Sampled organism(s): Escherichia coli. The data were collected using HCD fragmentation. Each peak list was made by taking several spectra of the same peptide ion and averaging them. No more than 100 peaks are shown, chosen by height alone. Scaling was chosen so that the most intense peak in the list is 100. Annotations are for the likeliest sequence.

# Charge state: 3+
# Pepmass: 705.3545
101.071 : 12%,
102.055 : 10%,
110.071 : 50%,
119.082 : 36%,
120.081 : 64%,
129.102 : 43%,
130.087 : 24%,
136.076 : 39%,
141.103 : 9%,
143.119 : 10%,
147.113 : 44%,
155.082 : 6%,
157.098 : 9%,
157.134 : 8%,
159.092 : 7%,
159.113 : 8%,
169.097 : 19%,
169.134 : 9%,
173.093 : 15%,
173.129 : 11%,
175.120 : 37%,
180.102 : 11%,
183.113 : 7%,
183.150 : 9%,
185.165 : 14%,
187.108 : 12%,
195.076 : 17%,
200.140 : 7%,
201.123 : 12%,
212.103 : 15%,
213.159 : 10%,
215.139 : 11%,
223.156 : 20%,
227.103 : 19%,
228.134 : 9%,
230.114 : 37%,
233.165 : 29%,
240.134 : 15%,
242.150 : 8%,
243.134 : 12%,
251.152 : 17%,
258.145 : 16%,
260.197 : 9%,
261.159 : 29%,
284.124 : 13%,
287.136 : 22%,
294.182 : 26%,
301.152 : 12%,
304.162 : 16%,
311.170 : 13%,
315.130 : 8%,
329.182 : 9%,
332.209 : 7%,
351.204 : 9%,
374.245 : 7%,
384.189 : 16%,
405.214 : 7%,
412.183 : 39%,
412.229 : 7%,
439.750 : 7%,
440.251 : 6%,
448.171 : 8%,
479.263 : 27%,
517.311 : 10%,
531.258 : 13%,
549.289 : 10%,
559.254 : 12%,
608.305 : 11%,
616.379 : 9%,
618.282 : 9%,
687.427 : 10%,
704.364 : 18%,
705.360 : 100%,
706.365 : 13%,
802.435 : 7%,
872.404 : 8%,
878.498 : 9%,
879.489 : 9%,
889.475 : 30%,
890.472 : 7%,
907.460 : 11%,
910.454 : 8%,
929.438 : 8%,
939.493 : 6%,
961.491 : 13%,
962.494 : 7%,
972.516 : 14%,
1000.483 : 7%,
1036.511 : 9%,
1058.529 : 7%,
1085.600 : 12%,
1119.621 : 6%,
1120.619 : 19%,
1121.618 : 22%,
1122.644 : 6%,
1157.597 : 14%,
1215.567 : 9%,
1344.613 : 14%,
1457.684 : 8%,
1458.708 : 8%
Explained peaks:
y1 +K-[Cation:Na]	169.097
y8	872.404
y9 +G	929.438
y10 +A	1000.483
y12 +NT	1215.567
y12(2+)	608.305
y13 +E	1344.613
y14 +I	1457.684
b2 +TQ	230.114
b3 +G	287.136
b2-H2O	212.103
p(3+)	705.360
Q immonium	101.071
E immonium	102.055
F immonium	120.081
y14+i	1458.708
Possible sequences:
- TQGVTAVIENTAGQGSNLGFK, carrying a sodium ion in place of a proton (+21.982 Da) at an undetermined site - confident
Protein match: Endonuclease 4 (nfo, P0A6C1)
Residues: 137-157
Species: Escherichia coli